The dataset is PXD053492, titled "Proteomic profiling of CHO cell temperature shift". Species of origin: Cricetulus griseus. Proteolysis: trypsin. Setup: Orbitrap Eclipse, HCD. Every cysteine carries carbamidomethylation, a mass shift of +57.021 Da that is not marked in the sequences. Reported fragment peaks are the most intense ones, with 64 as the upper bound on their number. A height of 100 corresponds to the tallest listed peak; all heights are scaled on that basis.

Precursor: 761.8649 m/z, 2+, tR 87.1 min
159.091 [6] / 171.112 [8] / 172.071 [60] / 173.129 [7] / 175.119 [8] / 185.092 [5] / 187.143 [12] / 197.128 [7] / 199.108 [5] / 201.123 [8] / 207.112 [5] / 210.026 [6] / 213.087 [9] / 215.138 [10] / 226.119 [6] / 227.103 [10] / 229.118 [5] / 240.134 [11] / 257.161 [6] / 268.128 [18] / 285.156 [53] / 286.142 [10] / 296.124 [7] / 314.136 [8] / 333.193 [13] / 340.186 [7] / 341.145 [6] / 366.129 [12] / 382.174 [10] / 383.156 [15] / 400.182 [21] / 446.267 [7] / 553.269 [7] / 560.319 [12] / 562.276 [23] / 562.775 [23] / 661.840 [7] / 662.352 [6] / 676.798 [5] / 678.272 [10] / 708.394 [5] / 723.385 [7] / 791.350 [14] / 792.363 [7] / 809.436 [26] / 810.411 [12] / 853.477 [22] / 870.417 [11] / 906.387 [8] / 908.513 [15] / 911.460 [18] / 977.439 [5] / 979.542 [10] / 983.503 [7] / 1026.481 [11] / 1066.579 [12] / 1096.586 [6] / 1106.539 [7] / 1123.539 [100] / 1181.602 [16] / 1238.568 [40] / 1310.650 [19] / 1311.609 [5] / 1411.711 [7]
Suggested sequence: NGLDPDTSYNIWK (90%)
Mods: none; Formula: C68H99N17O23; Monoisotopic mass: 1521.7100 Da; Mass error: +3.5 ppm; Intensity explained: 60%; Bonds covered: 9 of 12; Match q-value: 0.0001; Neutral mass: 1521.715 Da; Residues the ladder does not order: N1-G2, N10-I11, W12-K13
What each peak is: 159.091 = imm(W); 171.112 = int. GL; 172.071 = b2; 185.092 = int. DP-CO; 201.123 = int. LD-CO; 213.087 = int. DP; 229.118 = int. LD; 257.161 = a3; 268.128 = b3-NH3; 285.156 = b3; 296.124 = int. PDT-H2O; 314.136 = int. PDT; 333.193 = y2; 382.174 = b4-H2O; 383.156 = b4-NH3; 400.182 = b4; 553.269 = y9-H2O^2+; 560.319 = y4; 562.276 = y9^2+; 562.775 = y9^2+ isotope; 678.272 = int. PDTSYN; 723.385 = y5; 810.411 = y6; 911.460 = y7; 1026.481 = y8; 1123.539 = y9; 1238.568 = y10